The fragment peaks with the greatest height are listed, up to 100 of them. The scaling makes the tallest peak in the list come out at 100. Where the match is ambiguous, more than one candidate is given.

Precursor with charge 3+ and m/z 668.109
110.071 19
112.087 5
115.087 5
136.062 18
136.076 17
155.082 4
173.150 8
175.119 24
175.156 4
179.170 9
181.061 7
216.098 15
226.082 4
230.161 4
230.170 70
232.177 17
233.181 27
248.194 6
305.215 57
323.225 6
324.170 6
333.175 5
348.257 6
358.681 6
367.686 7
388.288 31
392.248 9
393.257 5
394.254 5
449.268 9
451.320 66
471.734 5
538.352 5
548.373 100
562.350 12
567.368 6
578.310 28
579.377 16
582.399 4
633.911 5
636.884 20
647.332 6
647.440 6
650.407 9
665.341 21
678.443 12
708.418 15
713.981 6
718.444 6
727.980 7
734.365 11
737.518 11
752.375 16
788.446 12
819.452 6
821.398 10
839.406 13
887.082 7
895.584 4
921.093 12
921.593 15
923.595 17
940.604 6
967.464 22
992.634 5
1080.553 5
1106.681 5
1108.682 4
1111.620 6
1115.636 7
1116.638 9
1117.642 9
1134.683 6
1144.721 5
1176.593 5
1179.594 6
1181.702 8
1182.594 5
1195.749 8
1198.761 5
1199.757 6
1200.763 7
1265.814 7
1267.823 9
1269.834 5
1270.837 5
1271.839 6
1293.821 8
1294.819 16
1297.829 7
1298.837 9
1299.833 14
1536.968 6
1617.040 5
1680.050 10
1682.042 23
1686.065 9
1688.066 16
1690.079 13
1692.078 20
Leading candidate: [TMTpro]-K[TMTpro]GEK[TMTpro]VPK[TMTpro]
Chance of being right: 99%
Also possible: n/a
Modifications: a TMTpro tag on the N-terminus, a TMTpro tag on K1, a TMTpro tag on K4 and a TMTpro tag on K7 | Bonds covered: 4 of 6 | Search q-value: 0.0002 | Protein: Non-histone chromosomal protein HMG-17 (HMGN2, P05204) | Species: Homo sapiens | Order not shown by the fragments: G2-K4
Marked peaks: 305.215 -> tag ion, 451.320 -> y_1, 548.373 -> y_2, 647.440 -> y_3, 678.443 -> b_4²⁺, 727.980 -> b_5²⁺, 737.518 -> b_1, 895.584 -> a_3, 1265.814 -> y_6

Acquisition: The sample under study is from Homo sapiens. Conditions of this sample: strain: LNCaP; material: nuclear lysate. The protease used was trypsin. Setup: Orbitrap Exploris 480, HCD.